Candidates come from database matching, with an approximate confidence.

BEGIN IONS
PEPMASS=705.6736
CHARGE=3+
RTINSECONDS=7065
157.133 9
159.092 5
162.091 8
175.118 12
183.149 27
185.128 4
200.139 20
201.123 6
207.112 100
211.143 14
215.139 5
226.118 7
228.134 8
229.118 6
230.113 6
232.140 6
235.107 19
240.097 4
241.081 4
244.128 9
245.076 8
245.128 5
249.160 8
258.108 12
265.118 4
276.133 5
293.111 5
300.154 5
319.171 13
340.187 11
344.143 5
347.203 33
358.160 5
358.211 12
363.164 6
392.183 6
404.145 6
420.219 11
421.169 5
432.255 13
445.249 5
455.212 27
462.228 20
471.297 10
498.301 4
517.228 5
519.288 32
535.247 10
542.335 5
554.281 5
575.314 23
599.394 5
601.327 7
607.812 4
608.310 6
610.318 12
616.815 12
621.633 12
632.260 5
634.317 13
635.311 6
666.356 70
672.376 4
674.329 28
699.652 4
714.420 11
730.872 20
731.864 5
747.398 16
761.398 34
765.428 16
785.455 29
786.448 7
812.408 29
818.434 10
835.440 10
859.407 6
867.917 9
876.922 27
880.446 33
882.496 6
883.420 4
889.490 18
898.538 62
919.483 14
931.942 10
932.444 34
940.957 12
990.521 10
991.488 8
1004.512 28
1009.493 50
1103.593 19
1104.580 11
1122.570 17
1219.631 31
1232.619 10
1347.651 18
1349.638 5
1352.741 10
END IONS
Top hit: SFQEYIDEVDKWIDTAR 0.99
Bond coverage: 14 of 16
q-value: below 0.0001
Protein match: Lysophospholipase L2 (BATR1942_13040, A0ABM5M070)
Protein positions: 60-76
Precursor neutral mass: 2113.999 Da
Order not fixed by the main ion series: S1-F2, T15-A16
Peak identities: 207.11 a2; 761.40 y6; 932.44 y15-NH3(2+); 347.20 y3; 812.41 y13(2+); 674.33 y11(2+); 1004.51 y8; 876.92 y14(2+); 575.31 y5; 730.87 y12(2+); 462.23 y4; 235.11 b2; 1103.59 y9; 1347.65 y11; 889.49 y7; 175.12 y1; 940.96 y15(2+); 616.82 y10(2+); 931.94 y15-H2O(2+); 1232.62 y10; 867.92 y14-H2O(2+); 363.16 b3; 608.31 y10-NH3(2+); 392.18 internal YID; 159.09 immonium W; 358.16 internal IDE; 344.14 internal DEV; 445.25 y7(2+); 421.17 internal QEY; 607.81 y10-H2O(2+)

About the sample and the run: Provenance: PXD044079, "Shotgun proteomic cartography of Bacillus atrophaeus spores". The sample was taken from Bacillus atrophaeus ATCC 9372. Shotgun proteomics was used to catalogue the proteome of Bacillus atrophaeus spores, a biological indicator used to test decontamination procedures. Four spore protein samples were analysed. The sample: strain: ATCC 9372; material: spores; extract: SDS-PAGE single band, trypsin digest. Cleaved with trypsin. The spectra were recorded on Q Exactive HF.